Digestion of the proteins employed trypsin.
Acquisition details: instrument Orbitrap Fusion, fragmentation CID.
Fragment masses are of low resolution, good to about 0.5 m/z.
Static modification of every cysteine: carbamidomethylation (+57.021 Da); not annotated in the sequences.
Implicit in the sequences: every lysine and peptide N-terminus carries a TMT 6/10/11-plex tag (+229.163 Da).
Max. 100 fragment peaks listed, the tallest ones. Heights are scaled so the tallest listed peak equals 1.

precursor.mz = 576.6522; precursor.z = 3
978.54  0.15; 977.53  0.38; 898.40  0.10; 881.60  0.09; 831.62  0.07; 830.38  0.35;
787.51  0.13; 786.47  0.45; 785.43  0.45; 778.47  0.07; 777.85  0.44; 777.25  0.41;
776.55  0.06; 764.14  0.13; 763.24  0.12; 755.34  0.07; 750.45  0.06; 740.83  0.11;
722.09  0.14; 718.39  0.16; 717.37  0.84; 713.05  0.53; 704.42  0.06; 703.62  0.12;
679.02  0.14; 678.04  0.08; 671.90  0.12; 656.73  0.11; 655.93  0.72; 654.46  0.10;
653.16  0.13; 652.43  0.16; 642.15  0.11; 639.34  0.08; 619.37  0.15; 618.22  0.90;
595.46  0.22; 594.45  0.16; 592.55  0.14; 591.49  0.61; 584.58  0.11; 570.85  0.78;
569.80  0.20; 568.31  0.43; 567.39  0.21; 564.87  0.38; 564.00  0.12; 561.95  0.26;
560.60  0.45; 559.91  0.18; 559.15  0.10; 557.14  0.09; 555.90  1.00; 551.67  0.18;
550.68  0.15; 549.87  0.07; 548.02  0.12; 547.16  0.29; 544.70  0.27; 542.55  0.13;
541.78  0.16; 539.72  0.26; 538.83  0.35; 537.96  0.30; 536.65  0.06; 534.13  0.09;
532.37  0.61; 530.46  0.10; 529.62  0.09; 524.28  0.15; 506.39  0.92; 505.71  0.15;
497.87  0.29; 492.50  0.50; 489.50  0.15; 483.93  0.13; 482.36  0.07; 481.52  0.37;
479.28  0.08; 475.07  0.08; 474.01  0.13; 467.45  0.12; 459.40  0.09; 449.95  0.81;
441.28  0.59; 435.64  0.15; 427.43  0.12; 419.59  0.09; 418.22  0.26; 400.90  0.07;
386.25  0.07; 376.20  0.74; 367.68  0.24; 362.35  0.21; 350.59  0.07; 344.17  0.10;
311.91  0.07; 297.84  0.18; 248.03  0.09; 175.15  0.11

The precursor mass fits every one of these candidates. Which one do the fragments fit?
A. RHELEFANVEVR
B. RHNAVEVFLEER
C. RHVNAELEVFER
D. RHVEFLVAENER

RHVEFLVAENER, labeled D.

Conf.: 99%
Identified fragments:
175.15 → y1
418.22 → y3
547.16 → y4
618.22 → y5
717.37 → y6
830.38 → y7
977.53 → y8
489.50 → y8++
671.90 → y11++
386.25 → b1
311.91 → b3++
376.20 → b4++
898.40 → b5
449.95 → b5++
506.39 → b6++
555.90 → b7++
591.49 → b8++
655.93 → b9++
713.05 → b10++
777.85 → b11++
594.45 → a3 or y10-H2O++
570.85 → prec-H2O+++
548.02 → y4 isotope
619.37 → y5 isotope
718.39 → y6 isotope
978.54 → y8 isotope